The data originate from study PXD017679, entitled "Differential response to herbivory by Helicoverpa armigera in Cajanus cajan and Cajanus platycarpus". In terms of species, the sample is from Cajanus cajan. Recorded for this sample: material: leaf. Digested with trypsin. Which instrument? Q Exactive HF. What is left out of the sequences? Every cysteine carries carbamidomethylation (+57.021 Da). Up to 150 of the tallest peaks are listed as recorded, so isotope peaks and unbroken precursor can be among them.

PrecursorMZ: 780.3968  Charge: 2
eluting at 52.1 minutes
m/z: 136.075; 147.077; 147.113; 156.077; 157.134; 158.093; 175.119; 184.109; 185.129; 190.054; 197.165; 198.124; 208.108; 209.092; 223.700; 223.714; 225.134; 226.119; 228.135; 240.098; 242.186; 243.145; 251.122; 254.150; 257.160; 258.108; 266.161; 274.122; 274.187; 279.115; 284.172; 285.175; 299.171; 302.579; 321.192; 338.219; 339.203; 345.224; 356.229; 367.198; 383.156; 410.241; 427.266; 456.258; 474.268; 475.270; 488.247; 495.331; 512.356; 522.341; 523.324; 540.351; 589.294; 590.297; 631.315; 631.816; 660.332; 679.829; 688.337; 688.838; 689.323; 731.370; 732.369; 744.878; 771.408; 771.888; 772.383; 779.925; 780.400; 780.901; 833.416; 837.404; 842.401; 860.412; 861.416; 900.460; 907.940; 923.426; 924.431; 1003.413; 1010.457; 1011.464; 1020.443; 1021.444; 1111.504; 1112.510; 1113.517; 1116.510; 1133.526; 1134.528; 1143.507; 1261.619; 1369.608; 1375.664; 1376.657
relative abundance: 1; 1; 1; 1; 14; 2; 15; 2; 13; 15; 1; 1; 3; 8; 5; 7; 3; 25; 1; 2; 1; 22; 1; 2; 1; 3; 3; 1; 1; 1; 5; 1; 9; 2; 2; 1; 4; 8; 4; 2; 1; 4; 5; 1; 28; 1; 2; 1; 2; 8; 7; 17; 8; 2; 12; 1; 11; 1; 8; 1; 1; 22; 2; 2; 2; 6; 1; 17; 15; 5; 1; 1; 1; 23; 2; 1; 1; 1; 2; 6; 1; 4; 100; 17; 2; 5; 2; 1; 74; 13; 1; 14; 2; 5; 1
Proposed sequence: ALNKLCEAADEAVR
Confidence: firm
Competing matches: none in contention
Modifications: only the fixed ones; Chemical formula: C64H110N20O23S; Calculated monoisotopic mass: 1558.7773 Da; Error: +1.1 ppm; Backbone bonds with an ion: 13 of 13; From protein: glutamate synthase (ferredoxin) (KK1_032080, A0A151RUY7); Location: 686-699; Protein's organism: Cajanus cajan
Fragment annotation:
a2	157.134
y1-NH3	158.093
y1	175.119
b2	185.129
internal-LN	228.135
internal-KL	242.186
internal-NK	243.145
y2-NH3	257.160
internal-AAD	258.108
internal-LC	274.122
y2	274.187
b3	299.171
y3	345.224
internal-LNK	356.229
b4-NH3	410.241
b4	427.266
y4-H2O	456.258
y4	474.268
y4 13C	475.270
a5	512.356
b5-H2O	522.341
b5-NH3	523.324
b5	540.351
y5	589.294
y5 13C	590.297
y11^2+	631.315
y11^2+ 13C	631.816
y6	660.332
y12-NH3^2+	679.829
y12^2+	688.337
y12^2+ 13C	688.838
y7	731.370
y7 13C	732.369
y13^2+	744.878
precursor-NH3^2+	771.888
precursor-NH3^2+ 13C	772.383
precursor^2+	780.400
precursor^2+ 13C	780.901
y8-H2O	842.401
y8	860.412
y8 13C	861.416
b8	900.460
y9-NH3	1003.413
y9	1020.443
y9 13C	1021.444
y10-NH3	1116.510
y10	1133.526
y10 13C	1134.528
y11	1261.619
y12	1375.664
y12 13C	1376.657